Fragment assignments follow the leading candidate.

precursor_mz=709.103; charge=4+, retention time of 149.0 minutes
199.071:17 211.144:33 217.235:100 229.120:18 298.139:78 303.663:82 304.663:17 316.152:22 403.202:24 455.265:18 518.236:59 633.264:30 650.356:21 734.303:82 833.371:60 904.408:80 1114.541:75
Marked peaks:
734.303: y_6
904.408: y_8
298.139: b_3-H2O
1114.541: y_10
833.371: y_7
518.236: y_4
211.144: PL internal
633.264: y_5
403.202: y_3
316.152: b_3
455.265: IMPL internal
199.071: b_2-H2O
Best hit: DTVITDIMPLIYDSAAPIAVTDDNNR - 0.90
Mods: none
Calculated monoisotopic mass: 2832.3851 Da
Matched intensity: 71%
Cleavages seen: 8 of 25
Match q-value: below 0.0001
Organism: Streptococcus mutans

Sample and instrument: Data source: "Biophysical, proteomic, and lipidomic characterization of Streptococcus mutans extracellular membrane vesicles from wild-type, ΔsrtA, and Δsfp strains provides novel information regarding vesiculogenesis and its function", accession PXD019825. Biological source: Streptococcus mutans serotype C. Sample details: material: cytoplasmic membrane; medium: Terleckyj defined medium; genotype: wild type. Digestion: trypsin. Instrument | Q Exactive HF.